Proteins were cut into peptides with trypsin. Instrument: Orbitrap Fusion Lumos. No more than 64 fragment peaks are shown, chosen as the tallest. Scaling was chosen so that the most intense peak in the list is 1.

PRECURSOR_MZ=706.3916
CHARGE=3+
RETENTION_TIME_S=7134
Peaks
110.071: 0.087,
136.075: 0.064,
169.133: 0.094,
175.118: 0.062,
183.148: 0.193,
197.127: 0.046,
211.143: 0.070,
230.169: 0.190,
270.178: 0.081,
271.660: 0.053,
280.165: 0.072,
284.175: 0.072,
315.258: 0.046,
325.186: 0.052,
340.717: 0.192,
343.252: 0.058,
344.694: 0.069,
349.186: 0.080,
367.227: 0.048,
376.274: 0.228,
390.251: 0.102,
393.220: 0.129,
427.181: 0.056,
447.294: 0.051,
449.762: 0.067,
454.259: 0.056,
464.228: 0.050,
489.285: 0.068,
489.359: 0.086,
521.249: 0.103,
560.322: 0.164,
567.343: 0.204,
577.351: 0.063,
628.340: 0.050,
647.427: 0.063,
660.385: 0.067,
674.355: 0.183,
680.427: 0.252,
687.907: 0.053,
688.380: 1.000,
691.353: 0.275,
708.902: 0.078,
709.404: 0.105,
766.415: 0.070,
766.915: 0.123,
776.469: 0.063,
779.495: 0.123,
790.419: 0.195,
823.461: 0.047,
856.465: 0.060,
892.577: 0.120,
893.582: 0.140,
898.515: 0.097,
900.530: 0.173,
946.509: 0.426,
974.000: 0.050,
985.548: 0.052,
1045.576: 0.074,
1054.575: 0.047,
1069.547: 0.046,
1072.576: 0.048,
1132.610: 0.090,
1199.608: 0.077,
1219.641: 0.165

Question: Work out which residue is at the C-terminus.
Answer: Arginine, written R.

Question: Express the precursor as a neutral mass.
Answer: Subtract 1.00728 from the m/z and multiply the result by 3: 2116.153 Da.

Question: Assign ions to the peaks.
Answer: 175.118 is y1, 230.169 is tag ion, 270.178 is internal VGL, 464.228 is y4, 489.285 is b3, 521.249 is y5, 560.322 is b4, 660.385 is a5, 688.380 is b5, 691.353 is y7, 790.419 is y8, 898.515 is b7, 946.509 is y10, 985.548 is b8, 1045.576 is y11, 1054.575 is b9-H2O, 1072.576 is b9, 1132.610 is y12, 1219.641 is y13

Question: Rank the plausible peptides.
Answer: (+229.16)-TASAQPISSVGVVGLGTMGR
Est. probability: 0.99

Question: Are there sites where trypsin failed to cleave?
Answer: Zero.

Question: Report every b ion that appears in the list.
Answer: b3, b4, b5, b7, b8 and b9.

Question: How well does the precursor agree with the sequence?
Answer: The calculated m/z is 706.3911, so the error is +0.8 ppm.

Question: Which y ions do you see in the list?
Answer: y1, y4, y5, y7, y8, y10, y11, y12 and y13.